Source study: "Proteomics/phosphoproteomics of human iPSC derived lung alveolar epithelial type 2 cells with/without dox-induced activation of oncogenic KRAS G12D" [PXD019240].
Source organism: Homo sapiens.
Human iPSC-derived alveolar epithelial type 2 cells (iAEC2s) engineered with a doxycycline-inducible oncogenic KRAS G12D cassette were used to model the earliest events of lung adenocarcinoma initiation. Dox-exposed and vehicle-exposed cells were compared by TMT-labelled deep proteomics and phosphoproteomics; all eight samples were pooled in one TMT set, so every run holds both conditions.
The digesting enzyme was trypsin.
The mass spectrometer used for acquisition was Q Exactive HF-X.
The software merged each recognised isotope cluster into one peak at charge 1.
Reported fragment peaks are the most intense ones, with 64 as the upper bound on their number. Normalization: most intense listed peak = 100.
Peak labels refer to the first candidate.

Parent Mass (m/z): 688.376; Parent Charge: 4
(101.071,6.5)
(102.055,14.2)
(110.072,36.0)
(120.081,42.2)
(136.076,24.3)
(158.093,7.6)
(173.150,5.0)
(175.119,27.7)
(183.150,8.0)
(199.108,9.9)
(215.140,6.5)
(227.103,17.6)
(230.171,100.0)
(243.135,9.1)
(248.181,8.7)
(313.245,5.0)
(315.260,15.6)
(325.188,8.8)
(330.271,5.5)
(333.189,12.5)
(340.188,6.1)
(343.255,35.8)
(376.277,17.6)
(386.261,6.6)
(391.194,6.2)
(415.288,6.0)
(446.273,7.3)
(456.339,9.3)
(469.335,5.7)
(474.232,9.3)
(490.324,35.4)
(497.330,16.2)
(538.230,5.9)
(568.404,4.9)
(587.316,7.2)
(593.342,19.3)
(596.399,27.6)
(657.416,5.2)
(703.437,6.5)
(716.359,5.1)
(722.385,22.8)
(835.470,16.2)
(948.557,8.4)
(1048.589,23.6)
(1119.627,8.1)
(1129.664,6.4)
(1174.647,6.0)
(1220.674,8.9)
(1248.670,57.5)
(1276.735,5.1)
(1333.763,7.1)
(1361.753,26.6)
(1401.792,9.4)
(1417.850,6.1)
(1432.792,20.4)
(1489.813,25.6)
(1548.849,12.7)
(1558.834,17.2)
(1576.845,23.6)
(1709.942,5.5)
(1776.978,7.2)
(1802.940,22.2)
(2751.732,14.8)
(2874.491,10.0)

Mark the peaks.
230.171 is cleaved tag, 1248.670 is b7, 120.081 is immonium F, 175.119 is y1, 1361.753 is b8, 1489.813 is b10, 1048.589 is b5, 1576.845 is b11, 722.385 is y6, 1802.940 is b13, 1432.792 is b9, 593.342 is y5, 227.103 is internal PE, 1558.834 is b11-H2O, 835.470 is y7, 102.055 is immonium E, 1548.849 is a11, 333.189 is y3, 199.108 is internal PE-CO, 243.135 is internal EL, 1220.674 is a7, 948.557 is y8, 1119.627 is b6, 158.093 is y1-NH3, 446.273 is y4, 1333.763 is a8, 215.140 is internal EL-CO, 340.188 is internal PEL, 1174.647 is y10

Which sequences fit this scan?
[+229.1629]-C[+57.0215]VSK[+229.1629]DAELAGSPELLEFLGTR
Match probability: 0.99
Alternatives: nothing close

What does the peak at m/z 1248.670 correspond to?
At m/z 1248.670 the ion is b7, which denotes the first 7 residues (CVSKDAE), charge 1+.

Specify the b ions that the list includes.
b5, b6, b7, b8, b9, b10, b11 and b13.